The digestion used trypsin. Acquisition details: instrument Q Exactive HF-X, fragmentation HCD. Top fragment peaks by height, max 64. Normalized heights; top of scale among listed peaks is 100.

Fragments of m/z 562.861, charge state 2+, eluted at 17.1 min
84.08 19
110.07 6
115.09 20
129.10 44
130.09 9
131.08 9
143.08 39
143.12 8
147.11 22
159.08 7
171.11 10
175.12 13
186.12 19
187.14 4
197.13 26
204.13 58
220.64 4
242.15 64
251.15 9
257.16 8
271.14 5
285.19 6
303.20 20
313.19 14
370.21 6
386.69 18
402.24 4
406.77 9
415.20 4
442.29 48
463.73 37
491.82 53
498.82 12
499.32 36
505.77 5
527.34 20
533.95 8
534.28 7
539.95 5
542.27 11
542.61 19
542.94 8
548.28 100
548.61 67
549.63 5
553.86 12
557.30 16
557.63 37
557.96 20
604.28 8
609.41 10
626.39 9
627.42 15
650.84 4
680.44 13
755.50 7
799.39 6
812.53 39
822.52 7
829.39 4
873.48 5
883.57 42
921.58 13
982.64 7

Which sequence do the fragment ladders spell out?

The neutral mass calculated from the precursor m/z 562.861 and charge 2+ is 1123.707 Da.

y series, C-terminal end first, starting from the mass of water plus a proton (19.018):
y1 147.11: +128.09 = K
y2 204.13: +57.02 = G
y3 303.20: +99.07 = V
y5 499.32: +196.12 = tentatively P + V, order unknown
y6 627.42: +128.10 = K
y8 812.53: +185.11 = tentatively G + K, order unknown
y9 883.57: +71.04 = A
y10 982.64: +99.07 = V
Interval from the last y ion to the full peptide (MH+): 142.07 = perhaps A + A

The b-ion series, read from the N-terminus, with a start of 1.007 (one proton):
b2 143.08: +142.07 = perhaps A + A
b3 242.15: +99.07 = V
b4 313.19: +71.04 = A
b5 370.21: +57.02 = G
b? 822.52: +452.31 = a stretch that the mass alone does not identify
b? 921.58: +99.06 = V
Gap from the last b ion to MH+ - H2O: 185.12 = tentatively G + K, order unknown

Between the cleavages of b 370.21 and y 627.42, by the precursor mass: 128.09 = K

That gives [gap 142.07]VAGKK[gap 196.12]VGK; these steps do not settle the rest.

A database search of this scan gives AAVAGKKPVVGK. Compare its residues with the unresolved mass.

The gap of 142.07 is AA, calculated 142.074.
The gap of 196.12 is PV, calculated 196.121.
The peptide's calculated mass is 1123.708 Da.

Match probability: 0.99
Fragment assignments: imm K-NH3 (84.08), a2 (115.09), y1-H2O (129.10), y1-NH3 (130.09), b2 (143.08), int(AV-CO) (143.12), y1 (147.11), int(AV) (171.11), y2-H2O (186.12), int(PV) (197.13), y2 (204.13), b3 (242.15), int(AGK) (257.16), y3-H2O (285.19), y3 (303.20), b4 (313.19), b5 (370.21), y8 2+ (406.77), y9 2+ (442.29), y10 2+ (491.82), y5 (499.32), y11 2+ (527.34), parent-H2O 2+ (553.86), y6 (627.42), y8 (812.53), b9 (822.52), y9 (883.57), b10 (921.58), y10 (982.64)